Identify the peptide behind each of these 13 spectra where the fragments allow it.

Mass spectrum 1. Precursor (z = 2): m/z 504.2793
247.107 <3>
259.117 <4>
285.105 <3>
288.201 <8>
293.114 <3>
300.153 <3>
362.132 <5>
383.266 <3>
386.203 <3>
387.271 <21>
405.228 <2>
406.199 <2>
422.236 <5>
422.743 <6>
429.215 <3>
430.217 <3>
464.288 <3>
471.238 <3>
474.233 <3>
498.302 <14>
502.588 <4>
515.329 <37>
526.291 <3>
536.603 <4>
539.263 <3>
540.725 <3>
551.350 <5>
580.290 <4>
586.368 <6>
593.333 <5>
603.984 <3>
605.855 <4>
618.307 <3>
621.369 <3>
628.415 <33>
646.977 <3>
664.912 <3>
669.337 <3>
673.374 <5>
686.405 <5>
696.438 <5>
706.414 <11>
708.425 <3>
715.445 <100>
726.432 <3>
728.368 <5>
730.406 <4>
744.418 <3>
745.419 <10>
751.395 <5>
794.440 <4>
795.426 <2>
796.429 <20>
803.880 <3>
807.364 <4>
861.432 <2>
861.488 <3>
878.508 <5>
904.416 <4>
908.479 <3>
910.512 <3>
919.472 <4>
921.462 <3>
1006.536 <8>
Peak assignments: 288.201 y2 +LR; 387.271 y3 +V; 515.329 y4 +Q; 628.415 y5 +L; 715.445 y6 +S; 878.508 y7 +Y; 293.114 b2 +EY; 498.302 y4-NH3; 861.488 y7-NH3; 362.132 b3-H2O
Ranked matches:
- EYSLQVLR	very strong, 98%
Precursor error: -0.7 ppm
Organism: Mus musculus

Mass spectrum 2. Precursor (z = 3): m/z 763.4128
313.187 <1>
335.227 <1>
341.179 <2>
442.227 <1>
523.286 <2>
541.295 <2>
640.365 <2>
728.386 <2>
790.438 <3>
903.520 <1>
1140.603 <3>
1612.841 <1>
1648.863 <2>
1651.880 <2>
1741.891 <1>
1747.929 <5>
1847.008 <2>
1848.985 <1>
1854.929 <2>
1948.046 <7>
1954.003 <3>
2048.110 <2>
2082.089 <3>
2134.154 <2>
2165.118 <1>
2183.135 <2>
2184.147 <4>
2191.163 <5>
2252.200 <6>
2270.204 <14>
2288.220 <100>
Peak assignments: no ion series assigned
Ranked matches: no peptide assigned

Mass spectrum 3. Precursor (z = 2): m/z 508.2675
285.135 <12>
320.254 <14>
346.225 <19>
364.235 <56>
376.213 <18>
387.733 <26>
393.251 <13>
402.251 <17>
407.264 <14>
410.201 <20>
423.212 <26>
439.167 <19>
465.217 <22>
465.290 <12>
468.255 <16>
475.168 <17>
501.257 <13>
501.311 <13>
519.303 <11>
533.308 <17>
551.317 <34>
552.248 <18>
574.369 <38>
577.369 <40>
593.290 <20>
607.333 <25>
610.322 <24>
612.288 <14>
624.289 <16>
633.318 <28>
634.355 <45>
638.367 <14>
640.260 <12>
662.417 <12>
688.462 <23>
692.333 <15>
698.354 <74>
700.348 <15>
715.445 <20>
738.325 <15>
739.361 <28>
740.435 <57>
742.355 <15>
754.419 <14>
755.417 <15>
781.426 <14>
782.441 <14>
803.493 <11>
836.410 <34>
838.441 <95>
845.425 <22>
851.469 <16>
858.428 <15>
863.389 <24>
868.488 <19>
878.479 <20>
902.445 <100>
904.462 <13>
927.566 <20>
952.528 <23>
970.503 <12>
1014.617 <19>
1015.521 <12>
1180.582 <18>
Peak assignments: 393.251 y3 +FVK; 551.317 y5 +SA; 698.354 y6 +M[Oxidation]; 845.425 y7 +F; 423.212 y7++; 902.445 y8 +G; 465.217 b4; 552.248 b5 +S; 533.308 y5-H2O; 634.355 y6-CH4SO; 781.426 y7-CH4SO; 838.441 y8-CH4SO; 1015.521 prec; 439.167 internal-GFM[Oxidation]S
Ranked matches:
- LGFM[Oxidation]SAFVK	strong, 90%
Precursor error: -0.4 ppm
Organism: Mus musculus

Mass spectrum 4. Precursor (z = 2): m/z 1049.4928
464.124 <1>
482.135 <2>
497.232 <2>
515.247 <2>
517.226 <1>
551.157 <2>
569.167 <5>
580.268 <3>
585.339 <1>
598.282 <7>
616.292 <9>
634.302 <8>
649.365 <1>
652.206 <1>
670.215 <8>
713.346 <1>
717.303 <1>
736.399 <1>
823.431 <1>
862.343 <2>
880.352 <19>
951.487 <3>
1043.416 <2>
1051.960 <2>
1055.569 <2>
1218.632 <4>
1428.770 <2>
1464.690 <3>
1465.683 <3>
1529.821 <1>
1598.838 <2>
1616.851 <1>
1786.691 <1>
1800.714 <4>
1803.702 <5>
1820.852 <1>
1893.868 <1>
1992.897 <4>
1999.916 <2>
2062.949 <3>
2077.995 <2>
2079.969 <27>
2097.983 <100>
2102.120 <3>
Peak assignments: no ion series assigned
Ranked matches: unknown

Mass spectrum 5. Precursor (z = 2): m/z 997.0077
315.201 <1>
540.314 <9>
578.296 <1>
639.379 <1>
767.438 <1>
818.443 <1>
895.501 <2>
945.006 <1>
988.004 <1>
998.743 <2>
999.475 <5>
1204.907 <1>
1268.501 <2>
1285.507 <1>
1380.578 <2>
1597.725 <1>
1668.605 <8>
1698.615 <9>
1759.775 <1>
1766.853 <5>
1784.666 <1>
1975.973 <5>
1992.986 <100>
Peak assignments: no ion series assigned
Ranked matches: no confident match

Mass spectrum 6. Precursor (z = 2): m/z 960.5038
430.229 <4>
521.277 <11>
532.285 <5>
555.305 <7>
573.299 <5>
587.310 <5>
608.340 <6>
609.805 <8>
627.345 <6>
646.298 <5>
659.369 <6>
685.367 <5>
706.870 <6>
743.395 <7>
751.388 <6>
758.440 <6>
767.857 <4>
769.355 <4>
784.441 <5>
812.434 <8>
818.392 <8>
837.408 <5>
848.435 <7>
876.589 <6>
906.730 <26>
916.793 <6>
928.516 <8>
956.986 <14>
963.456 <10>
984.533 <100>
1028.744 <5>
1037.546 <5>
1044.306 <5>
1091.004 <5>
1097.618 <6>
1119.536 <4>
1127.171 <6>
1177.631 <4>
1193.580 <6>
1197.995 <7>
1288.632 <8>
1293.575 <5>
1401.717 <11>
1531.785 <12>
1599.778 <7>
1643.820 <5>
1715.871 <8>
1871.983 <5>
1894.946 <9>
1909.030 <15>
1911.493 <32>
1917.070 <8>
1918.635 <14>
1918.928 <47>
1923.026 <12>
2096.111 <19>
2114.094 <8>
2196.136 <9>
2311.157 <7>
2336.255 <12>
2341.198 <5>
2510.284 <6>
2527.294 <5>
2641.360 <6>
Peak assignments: no ion series assigned
Ranked matches: not identified

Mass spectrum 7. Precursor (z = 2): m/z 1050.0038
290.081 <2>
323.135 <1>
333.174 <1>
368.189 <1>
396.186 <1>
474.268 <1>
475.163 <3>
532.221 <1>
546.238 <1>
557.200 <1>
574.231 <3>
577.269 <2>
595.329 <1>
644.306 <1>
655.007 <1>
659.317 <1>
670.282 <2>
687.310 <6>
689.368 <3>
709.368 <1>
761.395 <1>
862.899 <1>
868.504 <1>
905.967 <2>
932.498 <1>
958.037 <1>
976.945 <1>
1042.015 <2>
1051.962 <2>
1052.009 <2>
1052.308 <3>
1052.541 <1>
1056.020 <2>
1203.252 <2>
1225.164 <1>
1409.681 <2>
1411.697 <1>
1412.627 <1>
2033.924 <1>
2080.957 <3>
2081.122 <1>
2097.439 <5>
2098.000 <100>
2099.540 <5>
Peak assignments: no ion series assigned
Ranked matches: no reliable match

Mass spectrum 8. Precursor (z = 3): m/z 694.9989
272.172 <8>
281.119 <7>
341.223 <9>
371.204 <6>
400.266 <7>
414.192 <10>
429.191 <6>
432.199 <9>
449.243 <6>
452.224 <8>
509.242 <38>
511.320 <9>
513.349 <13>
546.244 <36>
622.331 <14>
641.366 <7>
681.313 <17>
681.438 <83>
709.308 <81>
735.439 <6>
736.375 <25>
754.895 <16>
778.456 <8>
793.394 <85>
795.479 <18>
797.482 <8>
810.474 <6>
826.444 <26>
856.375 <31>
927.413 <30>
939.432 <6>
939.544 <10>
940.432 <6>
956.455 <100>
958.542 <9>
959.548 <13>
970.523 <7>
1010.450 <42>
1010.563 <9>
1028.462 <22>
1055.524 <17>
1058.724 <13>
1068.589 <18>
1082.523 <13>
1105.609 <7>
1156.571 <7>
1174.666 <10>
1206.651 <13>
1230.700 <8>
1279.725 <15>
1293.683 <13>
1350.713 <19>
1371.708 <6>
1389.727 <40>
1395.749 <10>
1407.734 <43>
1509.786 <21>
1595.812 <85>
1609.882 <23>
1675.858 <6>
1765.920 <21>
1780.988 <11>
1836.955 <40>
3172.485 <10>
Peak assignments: no ion series assigned
Ranked matches: no confident match

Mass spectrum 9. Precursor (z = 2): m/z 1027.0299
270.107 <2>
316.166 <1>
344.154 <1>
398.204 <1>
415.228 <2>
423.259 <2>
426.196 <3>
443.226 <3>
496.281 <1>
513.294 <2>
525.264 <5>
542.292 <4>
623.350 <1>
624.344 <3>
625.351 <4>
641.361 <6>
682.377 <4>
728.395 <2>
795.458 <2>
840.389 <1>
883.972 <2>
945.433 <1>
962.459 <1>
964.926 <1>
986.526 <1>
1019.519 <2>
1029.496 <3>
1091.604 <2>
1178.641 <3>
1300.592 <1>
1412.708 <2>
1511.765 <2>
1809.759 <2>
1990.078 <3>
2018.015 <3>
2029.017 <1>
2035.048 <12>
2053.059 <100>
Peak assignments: no ion series assigned
Ranked matches: none found

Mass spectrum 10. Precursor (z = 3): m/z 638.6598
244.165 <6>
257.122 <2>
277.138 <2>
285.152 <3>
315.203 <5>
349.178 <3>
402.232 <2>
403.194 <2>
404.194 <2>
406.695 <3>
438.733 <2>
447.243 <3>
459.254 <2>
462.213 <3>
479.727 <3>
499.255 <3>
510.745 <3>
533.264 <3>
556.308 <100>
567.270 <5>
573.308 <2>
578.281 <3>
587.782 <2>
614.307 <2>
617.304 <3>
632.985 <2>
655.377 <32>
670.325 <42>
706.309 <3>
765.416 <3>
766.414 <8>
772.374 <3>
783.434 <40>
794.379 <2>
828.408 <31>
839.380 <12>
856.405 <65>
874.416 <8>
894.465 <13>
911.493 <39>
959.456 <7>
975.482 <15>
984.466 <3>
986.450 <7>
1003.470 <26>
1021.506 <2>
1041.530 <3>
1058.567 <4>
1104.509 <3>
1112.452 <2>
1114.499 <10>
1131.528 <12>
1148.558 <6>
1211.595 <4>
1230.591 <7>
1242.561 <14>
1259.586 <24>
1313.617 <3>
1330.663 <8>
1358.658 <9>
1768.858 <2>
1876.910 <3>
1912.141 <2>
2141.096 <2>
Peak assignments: no ion series assigned
Ranked matches: none found

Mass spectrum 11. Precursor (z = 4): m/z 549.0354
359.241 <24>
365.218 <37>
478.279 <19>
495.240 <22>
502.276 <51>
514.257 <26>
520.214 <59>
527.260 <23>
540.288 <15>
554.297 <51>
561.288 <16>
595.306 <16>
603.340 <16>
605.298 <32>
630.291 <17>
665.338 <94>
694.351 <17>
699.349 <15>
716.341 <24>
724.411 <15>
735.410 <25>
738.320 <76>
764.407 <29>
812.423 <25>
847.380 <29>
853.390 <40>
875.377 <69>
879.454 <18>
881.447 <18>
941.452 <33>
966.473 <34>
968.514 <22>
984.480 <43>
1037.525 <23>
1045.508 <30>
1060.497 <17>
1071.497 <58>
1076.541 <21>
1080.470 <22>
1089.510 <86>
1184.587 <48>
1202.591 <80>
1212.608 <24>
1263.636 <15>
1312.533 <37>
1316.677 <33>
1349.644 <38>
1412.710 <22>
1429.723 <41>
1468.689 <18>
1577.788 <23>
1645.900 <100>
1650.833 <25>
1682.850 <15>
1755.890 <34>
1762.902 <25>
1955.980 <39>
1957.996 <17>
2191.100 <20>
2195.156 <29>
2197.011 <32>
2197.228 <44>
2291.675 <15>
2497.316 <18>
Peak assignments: 365.218 y3 +AFK; 966.473 y8; 540.288 y9++ +I; 968.514 y16++; 694.351 b11++
Ranked matches:
- EKIETELRDIC[Carbamidomethyl]NDVLAFK	weak, 55%
- something else	weak, 45%

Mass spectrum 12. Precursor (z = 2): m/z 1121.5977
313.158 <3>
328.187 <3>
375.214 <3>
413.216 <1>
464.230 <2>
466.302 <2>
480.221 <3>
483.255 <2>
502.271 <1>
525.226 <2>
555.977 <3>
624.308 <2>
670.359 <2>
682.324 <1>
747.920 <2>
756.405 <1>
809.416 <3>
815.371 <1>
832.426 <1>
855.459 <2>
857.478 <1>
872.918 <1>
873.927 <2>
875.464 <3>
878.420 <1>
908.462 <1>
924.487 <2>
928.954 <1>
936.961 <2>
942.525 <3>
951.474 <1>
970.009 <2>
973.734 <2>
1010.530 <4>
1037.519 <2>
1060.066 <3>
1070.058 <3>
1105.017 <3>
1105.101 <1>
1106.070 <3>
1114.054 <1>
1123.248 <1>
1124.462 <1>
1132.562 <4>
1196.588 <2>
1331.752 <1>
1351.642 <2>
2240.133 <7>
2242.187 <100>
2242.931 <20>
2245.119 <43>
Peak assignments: no ion series assigned
Ranked matches: no reliable match

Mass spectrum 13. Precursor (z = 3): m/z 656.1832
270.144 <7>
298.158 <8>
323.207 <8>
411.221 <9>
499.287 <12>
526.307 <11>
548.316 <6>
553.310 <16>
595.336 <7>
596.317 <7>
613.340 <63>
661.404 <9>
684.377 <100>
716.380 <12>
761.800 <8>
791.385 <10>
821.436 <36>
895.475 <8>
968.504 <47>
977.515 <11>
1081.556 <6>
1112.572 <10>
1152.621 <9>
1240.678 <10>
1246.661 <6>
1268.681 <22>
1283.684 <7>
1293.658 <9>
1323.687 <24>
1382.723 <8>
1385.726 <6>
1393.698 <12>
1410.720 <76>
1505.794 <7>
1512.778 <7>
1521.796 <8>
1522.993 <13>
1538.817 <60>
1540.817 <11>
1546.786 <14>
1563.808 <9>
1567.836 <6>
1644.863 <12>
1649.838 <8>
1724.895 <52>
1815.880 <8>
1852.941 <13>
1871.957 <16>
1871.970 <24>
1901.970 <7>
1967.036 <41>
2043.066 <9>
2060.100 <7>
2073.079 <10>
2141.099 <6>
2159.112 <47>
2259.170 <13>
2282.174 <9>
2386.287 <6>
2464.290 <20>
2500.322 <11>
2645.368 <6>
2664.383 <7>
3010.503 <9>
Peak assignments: no ion series assigned
Ranked matches: unidentified

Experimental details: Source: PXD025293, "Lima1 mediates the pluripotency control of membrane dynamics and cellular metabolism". Derived from Mus musculus. Protease used: trypsin. The instrument was timsTOF Pro. Peaks come from MaxQuant's processed lists, in which most multiply charged fragments are given as 1+.